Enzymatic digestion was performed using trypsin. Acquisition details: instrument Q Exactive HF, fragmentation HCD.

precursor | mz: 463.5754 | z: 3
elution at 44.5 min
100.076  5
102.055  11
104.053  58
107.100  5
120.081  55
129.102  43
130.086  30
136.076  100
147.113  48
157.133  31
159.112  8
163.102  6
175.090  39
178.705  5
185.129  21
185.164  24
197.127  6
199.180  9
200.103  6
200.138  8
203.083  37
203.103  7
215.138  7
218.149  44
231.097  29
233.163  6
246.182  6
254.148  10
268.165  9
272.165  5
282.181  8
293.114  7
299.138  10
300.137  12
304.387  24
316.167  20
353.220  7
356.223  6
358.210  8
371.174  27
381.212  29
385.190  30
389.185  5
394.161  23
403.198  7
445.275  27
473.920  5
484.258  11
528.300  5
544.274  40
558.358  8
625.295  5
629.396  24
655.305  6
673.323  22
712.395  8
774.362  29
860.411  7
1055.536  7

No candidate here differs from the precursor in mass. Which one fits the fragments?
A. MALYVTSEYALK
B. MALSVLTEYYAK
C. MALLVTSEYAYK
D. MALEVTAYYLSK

Option B. Matched b and y ions by option: 3 for A, 9 for B, 6 for C and 4 for D.

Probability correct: 0.99
Labelled peaks:
* 102.055 = E immonium
* 104.053 = M immonium
* 129.102 = y1-H2O
* 130.086 = y1-NH3
* 136.076 = Y immonium
* 147.113 = y1
* 157.133 = AL-CO internal
* 175.090 = a2
* 185.129 = AL internal
* 197.127 = LT-H2O internal
* 200.138 = y2-H2O
* 203.083 = b2
* 203.103 = TE-CO internal
* 215.138 = LT internal
* 218.149 = y2
* 231.097 = TE internal
* 293.114 = EY internal
* 316.167 = b3
* 381.212 = y3
* 385.190 = b4-H2O
* 394.161 = TEY internal
* 403.198 = b4
* 484.258 = b5-H2O
* 544.274 = y4
* 655.305 = y5-H2O
* 673.323 = y5
* 774.362 = y6
* 1055.536 = y9-H2O